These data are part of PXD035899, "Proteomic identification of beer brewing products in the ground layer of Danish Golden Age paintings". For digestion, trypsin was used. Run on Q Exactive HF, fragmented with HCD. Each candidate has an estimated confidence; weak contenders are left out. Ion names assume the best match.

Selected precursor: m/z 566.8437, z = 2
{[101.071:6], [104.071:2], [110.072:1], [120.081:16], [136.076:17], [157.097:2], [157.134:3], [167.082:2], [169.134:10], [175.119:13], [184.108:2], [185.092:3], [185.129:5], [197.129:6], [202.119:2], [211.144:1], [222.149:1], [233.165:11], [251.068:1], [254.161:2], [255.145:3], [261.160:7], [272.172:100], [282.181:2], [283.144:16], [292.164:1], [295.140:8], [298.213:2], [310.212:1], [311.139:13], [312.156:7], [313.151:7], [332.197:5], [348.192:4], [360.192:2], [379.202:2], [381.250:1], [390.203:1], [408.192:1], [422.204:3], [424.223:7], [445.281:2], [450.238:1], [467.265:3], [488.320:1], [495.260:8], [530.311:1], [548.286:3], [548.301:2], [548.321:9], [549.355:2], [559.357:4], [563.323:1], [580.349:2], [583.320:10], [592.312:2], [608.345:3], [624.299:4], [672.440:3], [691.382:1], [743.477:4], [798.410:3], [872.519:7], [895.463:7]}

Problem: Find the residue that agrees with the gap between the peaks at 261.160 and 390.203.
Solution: Peak-to-peak difference 129.043; matches glutamate (E), residue mass 129.043.

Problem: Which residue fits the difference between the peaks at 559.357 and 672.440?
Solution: Measured gap 113.083 versus residue mass 113.084: a match to leucine or isoleucine (L/I).

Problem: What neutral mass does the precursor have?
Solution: Subtract 1.00728 from the m/z and multiply the result by 2: 1131.673 Da.

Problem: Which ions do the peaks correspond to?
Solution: 120.081 immonium F, 175.119 y1, 233.165 a2, 261.160 b2, 390.203 b3, 488.320 y4, 559.357 y5, 672.440 y6, 743.477 y7, 872.519 y8

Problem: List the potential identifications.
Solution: FLEAIALISR (very high)
Apparently also in the isolation window: YFIALPVPSQPVDPR (3+, m/z 566.98): 272.172 y2, 311.139 b2, 424.223 b3, 495.260 b4, 583.320 y5, 608.345 b5, 798.410 y7, 895.463 y8